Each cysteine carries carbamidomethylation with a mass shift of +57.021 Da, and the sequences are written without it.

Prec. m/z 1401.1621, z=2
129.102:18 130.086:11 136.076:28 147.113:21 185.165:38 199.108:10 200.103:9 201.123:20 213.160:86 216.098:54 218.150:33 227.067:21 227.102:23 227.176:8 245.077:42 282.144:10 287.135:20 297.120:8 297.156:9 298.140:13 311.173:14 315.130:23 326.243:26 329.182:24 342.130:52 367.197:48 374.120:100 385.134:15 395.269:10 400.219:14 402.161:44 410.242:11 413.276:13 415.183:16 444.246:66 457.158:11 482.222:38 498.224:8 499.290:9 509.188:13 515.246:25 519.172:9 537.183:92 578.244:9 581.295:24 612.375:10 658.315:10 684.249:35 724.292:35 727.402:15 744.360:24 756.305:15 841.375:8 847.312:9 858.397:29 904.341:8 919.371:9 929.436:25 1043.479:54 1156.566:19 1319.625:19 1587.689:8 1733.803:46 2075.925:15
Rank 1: VLLSQADPEDPTTDYINANYVDGYK (0.99)
PTMs: none; Error: +0.6 ppm; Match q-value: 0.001; Neutral mass: 2800.310 Da; Residues whose order the peaks leave open: V1-L2, Q5-A6, P8-D10, P11-D14, G23-Y24
What each peak is:
y1-H2O: 129.102
y1-NH3: 130.086
imm(Y): 136.076
y1: 147.113
a2: 185.165
b2: 213.160
int SQA: 287.135
int LSQ-H2O: 311.173
int QAD: 315.130
b3: 326.243
int LSQ: 329.182
int DPE: 342.130
y3: 367.197
b4-H2O: 395.269
int LSQA: 400.219
int SQAD: 402.161
b4: 413.276
int DPTT: 415.183
int DPED: 457.158
y4: 482.222
int PTTDY: 578.244
y5: 581.295
b6: 612.375
b7: 727.402
y6: 744.360
y7-NH3: 841.375
y7: 858.397
y8: 929.436
y9: 1043.479
y10: 1156.566
y11: 1319.625
y15: 1733.803

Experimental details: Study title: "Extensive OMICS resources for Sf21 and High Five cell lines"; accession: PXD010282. Organisms in this study: Spodoptera frugiperda and Trichoplusia ni. Digestion: trypsin. Fragments with a clear isotope pattern were recalculated as singly charged ions.